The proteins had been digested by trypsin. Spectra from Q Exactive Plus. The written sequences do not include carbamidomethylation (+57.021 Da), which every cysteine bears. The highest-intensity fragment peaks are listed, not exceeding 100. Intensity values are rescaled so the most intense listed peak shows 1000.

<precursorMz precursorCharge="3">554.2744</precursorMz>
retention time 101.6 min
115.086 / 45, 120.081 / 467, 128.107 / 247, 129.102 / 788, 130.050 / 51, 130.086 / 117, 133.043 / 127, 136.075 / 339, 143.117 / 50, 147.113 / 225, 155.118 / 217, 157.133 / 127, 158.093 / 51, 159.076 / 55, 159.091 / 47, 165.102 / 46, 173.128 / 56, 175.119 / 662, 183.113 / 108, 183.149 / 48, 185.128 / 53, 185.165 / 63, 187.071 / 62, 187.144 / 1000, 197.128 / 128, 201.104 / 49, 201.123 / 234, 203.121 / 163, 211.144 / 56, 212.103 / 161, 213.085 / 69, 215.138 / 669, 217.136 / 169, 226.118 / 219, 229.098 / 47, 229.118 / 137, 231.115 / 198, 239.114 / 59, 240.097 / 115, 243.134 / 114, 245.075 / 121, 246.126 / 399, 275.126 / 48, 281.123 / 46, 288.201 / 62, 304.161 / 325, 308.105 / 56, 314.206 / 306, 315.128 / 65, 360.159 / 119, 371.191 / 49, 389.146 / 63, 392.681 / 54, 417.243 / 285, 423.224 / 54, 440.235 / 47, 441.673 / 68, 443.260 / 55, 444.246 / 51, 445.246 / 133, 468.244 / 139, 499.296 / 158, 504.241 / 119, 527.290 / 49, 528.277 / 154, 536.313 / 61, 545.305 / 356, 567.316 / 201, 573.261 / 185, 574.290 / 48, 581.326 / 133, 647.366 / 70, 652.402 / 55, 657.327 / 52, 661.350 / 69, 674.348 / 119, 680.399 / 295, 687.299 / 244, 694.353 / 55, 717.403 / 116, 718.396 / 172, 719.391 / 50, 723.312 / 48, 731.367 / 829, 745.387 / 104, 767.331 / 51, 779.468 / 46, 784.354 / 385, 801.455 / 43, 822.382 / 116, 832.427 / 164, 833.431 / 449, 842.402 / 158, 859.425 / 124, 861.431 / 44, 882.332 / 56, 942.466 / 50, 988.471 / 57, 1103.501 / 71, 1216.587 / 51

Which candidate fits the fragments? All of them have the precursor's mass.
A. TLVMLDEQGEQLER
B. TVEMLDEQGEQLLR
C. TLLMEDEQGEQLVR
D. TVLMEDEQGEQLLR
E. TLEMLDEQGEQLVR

Select A (TLVMLDEQGEQLER).

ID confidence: high
Explained peaks:
158.09  y1-NH3
175.12  y1
187.14  a2
197.13  b2-H2O
215.14  b2
304.16  y2
314.21  b3
315.13  EQG internal
360.16  MLD internal
371.19  EQL internal
417.24  y3
445.25  b4
527.29  y4-H2O
528.28  y4-NH3
545.31  y4
674.35  y5
731.37  y6
842.40  y7-NH3
859.43  y7
988.47  y8
1103.50  y9
1216.59  y10